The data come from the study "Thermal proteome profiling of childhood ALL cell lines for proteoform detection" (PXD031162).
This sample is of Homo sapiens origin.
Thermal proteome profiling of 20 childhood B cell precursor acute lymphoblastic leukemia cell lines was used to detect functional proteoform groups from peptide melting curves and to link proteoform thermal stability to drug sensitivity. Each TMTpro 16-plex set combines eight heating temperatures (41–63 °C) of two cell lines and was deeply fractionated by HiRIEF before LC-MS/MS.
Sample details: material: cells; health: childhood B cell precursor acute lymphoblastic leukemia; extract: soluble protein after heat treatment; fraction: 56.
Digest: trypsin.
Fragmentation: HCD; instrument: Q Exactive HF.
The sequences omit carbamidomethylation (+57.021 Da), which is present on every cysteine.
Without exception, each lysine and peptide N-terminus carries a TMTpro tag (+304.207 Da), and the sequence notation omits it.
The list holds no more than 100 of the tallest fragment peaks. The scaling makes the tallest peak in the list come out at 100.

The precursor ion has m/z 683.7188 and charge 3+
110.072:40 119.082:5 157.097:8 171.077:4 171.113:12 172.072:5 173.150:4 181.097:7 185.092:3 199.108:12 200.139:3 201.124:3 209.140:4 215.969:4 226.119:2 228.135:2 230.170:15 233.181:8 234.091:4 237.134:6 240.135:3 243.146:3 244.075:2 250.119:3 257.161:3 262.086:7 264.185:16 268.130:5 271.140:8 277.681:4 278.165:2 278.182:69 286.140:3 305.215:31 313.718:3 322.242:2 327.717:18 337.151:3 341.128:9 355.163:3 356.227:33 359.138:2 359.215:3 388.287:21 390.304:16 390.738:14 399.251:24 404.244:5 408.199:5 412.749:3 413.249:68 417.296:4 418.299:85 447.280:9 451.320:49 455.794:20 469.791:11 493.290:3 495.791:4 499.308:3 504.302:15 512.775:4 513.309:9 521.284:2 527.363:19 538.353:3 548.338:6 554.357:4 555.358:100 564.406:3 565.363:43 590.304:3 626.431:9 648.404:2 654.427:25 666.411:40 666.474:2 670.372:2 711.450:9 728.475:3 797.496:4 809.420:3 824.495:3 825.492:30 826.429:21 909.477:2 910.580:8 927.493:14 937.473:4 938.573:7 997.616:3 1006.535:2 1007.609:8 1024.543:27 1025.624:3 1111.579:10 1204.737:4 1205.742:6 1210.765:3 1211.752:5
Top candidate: LHVGNISPTCTNK
Match probability: 99%
Alternatives: -
PTMs: only the fixed ones | Chemical formula: C76[13C]14H151N21[15N]4O26S | Share of listed intensity explained: 77% | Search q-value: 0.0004 | Source protein: RNA-binding protein 4 (RBM4, Q9BWF3) | Protein's organism: Homo sapiens | Precursor neutral mass: 2048.135 Da
Labelled peaks:
110.072  immonium H
157.097  int VG
171.113  int PT-CO
172.072  int GN
181.097  int PT-H2O
185.092  int SP
199.108  int PT
200.139  int NI-CO
201.124  int IS
209.140  int HV-CO
228.135  int NI
234.091  int TC-CO
237.134  int HV
244.075  int TC-H2O
262.086  int TC
268.130  int SPT-H2O
271.140  int VGN
278.182  b2++
286.140  int SPT
305.215  tag ion
327.717  b3++
341.128  int PTC-H2O
356.227  b4++
359.138  int PTC
390.304  a1
404.244  b5-H2O++
408.199  int HVGN
413.249  b5++
418.299  b1
451.320  y1
469.791  b6++
504.302  b7-H2O++
512.775  y6++
513.309  b7++
527.363  a2
548.338  y2-NH3
555.358  b2
565.363  y2
626.431  a3
648.404  y3-H2O
654.427  b3
666.411  y3
711.450  b4
797.496  a5
809.420  y4-NH3
825.492  b5
909.477  y5-H2O
910.580  a6
927.493  y5
938.573  b6
1006.535  y6-H2O
1024.543  y6
1111.579  y7